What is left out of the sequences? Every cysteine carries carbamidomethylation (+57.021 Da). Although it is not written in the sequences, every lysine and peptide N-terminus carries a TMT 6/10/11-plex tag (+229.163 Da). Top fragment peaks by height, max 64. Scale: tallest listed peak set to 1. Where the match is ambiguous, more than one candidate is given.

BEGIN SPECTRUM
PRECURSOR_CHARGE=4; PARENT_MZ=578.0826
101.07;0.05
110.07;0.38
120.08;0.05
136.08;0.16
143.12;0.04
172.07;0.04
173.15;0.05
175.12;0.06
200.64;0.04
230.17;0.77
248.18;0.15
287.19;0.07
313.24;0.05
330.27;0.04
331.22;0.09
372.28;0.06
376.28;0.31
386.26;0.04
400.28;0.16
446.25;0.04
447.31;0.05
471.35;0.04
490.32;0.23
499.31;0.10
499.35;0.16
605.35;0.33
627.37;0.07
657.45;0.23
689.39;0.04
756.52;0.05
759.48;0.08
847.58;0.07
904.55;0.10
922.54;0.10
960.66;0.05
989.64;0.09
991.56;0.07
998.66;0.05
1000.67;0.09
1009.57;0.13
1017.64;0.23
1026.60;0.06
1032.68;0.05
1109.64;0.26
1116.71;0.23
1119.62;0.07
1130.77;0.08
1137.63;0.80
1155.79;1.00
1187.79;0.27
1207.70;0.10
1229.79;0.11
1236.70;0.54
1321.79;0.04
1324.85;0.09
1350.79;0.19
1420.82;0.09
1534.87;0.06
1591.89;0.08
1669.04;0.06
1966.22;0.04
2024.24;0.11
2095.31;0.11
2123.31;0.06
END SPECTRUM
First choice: DGKYSQVLANGLDNK (confidence 0.99)
Modifications: only the fixed ones
Monoisotopic mass: 2308.2995 Da
Mass error: +0.8 ppm
Share of listed intensity explained: 44%
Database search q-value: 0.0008
Interpreted peaks: 101.07 Imm-Q, 136.08 Imm-Y, 230.17 whole tag, 376.28 y1, 490.32 y2, 605.35 y3, 759.48 b3, 922.54 b4, 991.56 b5-H2O, 1009.57 b5, 1109.64 a6, 1119.62 b6-H2O, 1137.63 b6, 1236.70 b7, 1420.82 b9, 1534.87 b10, 1591.89 b11

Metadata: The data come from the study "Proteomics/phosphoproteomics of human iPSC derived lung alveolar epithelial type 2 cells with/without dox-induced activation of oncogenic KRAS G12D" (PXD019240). Source organism: Homo sapiens. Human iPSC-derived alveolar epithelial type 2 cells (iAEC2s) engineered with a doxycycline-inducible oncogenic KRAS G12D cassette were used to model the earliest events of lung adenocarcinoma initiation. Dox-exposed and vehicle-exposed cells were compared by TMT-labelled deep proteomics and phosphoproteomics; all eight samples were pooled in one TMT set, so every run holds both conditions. Conditions of this sample: strain: iPSC line with NKX2-1 GFP and SFTPC tdTomato reporters; material: iPSC-derived alveolar epithelial type 2 cells; genotype: doxycycline-inducible KRAS G12D in AAVS1; extract: whole proteome; tmt mix: doxycycline vs vehicle. Proteins were cut into peptides with trypsin. Spectra from Q Exactive HF-X. Where isotope peaks gave a fragment's charge, it was converted to its singly charged m/z.